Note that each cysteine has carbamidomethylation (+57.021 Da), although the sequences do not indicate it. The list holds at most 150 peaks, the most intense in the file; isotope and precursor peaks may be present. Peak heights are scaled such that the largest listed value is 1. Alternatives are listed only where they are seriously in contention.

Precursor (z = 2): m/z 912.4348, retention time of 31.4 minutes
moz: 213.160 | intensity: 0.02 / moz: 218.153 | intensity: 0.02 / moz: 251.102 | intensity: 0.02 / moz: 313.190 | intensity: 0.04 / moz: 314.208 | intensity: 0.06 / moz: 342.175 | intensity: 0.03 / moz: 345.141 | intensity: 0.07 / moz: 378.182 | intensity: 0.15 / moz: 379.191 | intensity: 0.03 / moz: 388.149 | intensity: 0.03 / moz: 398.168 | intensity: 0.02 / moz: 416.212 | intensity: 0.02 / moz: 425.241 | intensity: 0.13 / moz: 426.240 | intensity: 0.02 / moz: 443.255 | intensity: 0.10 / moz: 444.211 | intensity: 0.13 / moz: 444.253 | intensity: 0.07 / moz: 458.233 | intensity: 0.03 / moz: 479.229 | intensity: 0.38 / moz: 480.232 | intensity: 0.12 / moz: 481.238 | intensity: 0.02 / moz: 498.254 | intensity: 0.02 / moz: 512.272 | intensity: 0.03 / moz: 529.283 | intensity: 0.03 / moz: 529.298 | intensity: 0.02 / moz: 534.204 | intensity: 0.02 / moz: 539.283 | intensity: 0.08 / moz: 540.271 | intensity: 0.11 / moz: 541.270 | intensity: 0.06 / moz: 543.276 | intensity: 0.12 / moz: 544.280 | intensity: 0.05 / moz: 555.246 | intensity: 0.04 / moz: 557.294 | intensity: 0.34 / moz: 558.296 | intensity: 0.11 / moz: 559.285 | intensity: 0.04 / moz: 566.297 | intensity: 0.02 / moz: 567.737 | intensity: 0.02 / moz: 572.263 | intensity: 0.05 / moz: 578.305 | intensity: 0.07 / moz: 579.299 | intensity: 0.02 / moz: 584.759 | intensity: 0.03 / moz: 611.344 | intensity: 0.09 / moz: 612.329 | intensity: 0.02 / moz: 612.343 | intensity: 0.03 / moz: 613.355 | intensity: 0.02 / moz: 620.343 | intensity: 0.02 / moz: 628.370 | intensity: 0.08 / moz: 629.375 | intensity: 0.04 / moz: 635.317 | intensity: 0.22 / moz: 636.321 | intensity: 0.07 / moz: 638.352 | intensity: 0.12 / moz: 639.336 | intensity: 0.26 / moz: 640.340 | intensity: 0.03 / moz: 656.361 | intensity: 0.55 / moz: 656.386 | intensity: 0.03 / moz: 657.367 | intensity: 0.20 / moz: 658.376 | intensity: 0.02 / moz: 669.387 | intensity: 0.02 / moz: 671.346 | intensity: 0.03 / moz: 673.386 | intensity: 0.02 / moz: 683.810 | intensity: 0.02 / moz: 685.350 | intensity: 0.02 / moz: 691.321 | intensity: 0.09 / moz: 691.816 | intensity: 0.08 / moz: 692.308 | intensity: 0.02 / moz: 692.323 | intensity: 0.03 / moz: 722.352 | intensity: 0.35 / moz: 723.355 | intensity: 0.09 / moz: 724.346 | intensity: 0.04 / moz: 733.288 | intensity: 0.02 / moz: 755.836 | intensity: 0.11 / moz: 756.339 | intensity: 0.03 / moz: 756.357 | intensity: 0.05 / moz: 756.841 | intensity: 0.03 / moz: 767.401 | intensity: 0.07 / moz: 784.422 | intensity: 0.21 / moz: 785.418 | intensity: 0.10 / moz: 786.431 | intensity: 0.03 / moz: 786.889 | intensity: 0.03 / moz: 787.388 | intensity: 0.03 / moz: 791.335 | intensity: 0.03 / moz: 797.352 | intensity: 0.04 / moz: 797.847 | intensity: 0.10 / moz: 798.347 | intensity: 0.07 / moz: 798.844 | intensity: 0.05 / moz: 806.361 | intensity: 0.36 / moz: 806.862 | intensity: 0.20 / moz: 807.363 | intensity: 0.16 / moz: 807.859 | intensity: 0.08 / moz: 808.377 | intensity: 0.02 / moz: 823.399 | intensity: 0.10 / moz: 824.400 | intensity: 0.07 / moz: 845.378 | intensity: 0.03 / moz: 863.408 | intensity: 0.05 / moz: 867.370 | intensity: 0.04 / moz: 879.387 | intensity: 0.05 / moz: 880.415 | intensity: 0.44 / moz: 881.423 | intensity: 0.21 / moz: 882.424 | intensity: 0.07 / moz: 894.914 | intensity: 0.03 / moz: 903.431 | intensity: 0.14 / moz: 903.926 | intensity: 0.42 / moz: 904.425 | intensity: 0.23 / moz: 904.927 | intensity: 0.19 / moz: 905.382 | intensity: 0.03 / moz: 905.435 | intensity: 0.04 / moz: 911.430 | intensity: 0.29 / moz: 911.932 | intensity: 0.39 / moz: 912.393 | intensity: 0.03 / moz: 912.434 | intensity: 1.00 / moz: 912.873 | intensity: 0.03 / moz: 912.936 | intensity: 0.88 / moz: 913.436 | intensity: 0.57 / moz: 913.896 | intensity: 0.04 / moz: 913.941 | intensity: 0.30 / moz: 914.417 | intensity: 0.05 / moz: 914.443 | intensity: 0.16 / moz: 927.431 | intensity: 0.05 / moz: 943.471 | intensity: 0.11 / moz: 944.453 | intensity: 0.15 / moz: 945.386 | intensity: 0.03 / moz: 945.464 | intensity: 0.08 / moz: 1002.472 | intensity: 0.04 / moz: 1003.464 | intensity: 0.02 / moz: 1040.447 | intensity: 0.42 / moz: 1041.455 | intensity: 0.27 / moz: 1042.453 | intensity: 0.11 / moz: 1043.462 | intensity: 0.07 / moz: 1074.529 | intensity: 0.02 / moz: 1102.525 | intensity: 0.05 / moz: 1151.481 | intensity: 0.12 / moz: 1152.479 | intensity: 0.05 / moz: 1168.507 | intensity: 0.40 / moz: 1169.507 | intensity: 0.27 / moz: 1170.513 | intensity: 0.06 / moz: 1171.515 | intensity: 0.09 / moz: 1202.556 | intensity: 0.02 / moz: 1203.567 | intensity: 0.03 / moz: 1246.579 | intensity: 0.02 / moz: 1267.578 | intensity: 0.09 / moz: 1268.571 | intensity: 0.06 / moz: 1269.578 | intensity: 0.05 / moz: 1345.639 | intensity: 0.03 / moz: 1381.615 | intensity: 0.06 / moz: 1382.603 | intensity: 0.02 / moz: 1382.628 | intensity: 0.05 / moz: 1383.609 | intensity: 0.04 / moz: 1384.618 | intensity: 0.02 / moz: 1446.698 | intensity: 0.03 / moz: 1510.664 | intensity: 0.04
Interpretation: VITENVQCGTSGVTCAK
Certainty: secure, 99%
Modified residues: only the fixed ones | Calculated monoisotopic mass: 1822.8553 Da | Error: -0.2 ppm | Intensity explained: 81% | Bonds covered: 14 of 16 | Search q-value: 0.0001 | Precursor neutral mass: 1822.855 Da
Ions assigned:
- 213.160: b2
- 218.153: y2
- 314.208: b3
- 342.175: internal NVQ
- 345.141: internal TEN
- 378.182: y3
- 425.241: b4-H2O
- 443.255: b4
- 444.211: internal TENV
- 479.229: y4
- 480.232: y4 isotope
- 481.238: y4 2nd isotope
- 529.298: a5
- 539.283: b5-H2O
- 540.271: b5-NH3
- 541.270: b5-NH3 isotope
- 557.294: b5
- 558.296: b5 isotope
- 584.759: y11++
- 628.370: a6
- 629.375: a6 isotope
- 635.317: y6
- 636.321: y6 isotope
- 638.352: b6-H2O
- 639.336: b6-NH3
- 640.340: b6-NH3 isotope
- 656.361: b6
- 657.367: b6 isotope
- 658.376: b6 2nd isotope
- 691.321: y13++
- 691.816: y13++ isotope
- 692.323: y13++ 2nd isotope
- 722.352: y7
- 723.355: y7 isotope
- 755.836: y14++
- 756.339: y14++ isotope
- 756.841: y14++ 2nd isotope
- 767.401: b7-NH3
- 784.422: b7
- 785.418: b7 isotope
- 797.352: y15-H2O++
- 797.847: y15-NH3++
- 798.347: y15-NH3++ isotope
- 798.844: y15-NH3++ 2nd isotope
- 806.361: y15++
- 806.862: y15++ isotope
- 807.363: y15++ 2nd isotope
- 807.859: y15++ 3rd isotope
- 823.399: y8
- 824.400: y8 isotope
- 880.415: y9
- 881.423: y9 isotope
- 882.424: y9 2nd isotope
- 903.431: p-H2O++
- 903.926: p-NH3++
- 904.425: p-NH3++ isotope
- 904.927: p-NH3++ 2nd isotope
- 905.435: p-NH3++ 3rd isotope
- 912.434: p++
- 912.936: p++ isotope
- 913.436: p++ 2nd isotope
- 913.941: p++ 3rd isotope
- 927.431: b8-NH3
- 944.453: b8
- 945.464: b8 isotope
- 1040.447: y10
- 1041.455: y10 isotope
- 1042.453: y10 2nd isotope
- 1043.462: y10 3rd isotope
- 1074.529: a10
- 1102.525: b10
- 1151.481: y11-NH3
- 1152.479: y11-NH3 isotope
- 1168.507: y11
- 1169.507: y11 isotope
- 1170.513: y11 2nd isotope
- 1171.515: y11 3rd isotope
- 1246.579: b12
- 1267.578: y12
- 1268.571: y12 isotope
- 1269.578: y12 2nd isotope
- 1345.639: b13
- 1381.615: y13
- 1382.628: y13 isotope
- 1446.698: b14
- 1510.664: y14

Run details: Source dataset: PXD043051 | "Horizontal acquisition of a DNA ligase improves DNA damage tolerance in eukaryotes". Origin (species): Adineta vaga. Sample details: material: whole animal soluble protein extract. Enzyme used for proteolysis: trypsin. Measured on timsTOF Pro.